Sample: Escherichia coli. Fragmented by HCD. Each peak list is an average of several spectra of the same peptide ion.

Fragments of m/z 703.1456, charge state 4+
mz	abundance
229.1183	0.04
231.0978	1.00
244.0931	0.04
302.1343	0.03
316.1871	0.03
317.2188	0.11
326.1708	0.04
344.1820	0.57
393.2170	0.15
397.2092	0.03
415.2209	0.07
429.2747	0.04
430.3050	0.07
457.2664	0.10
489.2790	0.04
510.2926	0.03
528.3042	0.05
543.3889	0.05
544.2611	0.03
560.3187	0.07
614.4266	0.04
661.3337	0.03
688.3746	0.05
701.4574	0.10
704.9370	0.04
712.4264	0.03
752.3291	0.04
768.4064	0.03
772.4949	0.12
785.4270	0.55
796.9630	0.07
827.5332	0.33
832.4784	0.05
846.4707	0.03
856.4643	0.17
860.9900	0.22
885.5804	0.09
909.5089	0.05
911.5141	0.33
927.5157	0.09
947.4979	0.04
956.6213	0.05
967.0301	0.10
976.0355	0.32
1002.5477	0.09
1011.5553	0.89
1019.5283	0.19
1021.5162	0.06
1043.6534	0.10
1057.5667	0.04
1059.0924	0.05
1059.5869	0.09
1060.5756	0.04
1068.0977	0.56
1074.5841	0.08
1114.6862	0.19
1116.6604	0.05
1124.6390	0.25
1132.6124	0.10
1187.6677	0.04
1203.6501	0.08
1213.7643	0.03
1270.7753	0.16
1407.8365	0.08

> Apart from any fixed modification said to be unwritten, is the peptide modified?
Yes. The peptide carries the following: oxidation on M1.

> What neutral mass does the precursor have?
Take the m/z, subtract 1.00728, multiply what remains by 4, and you get 2808.553 Da.

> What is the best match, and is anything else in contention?
M[+15.9949]GKTKIIAETGAGQHGVASALASALLGLK
P(correct): 99%

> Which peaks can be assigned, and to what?
231.0978 int. ET, 302.1343 int. AET, 317.2188 y3, 415.2209 int. IAET, 430.3050 y4, 543.3889 y5, 614.4266 y6, 701.4574 y7, 772.4949 y8, 796.9630 y17²⁺, 832.4784 y18²⁺, 860.9900 y19²⁺, 885.5804 y9, 911.5141 y20²⁺, 956.6213 y10, 967.0301 y21-H2O²⁺, 976.0355 y21²⁺, 1002.5477 y22-H2O²⁺, 1011.5553 y22²⁺, 1043.6534 y11, 1059.0924 y23-H2O²⁺, 1059.5869 y23-NH3²⁺, 1068.0977 y23²⁺, 1114.6862 y12, 1124.6390 y24²⁺, 1213.7643 y13, 1270.7753 y14, 1407.8365 y15

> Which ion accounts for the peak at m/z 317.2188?
m/z 317.2188 corresponds to y3, i.e. the last 3 residues (GLK), charge 1+.

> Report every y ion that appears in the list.
y3, y4, y5, y6, y7, y8, y9, y10, y11, y12, y13, y14, y15, y17, y18, y19, y20, y21, y22, y23 and y24.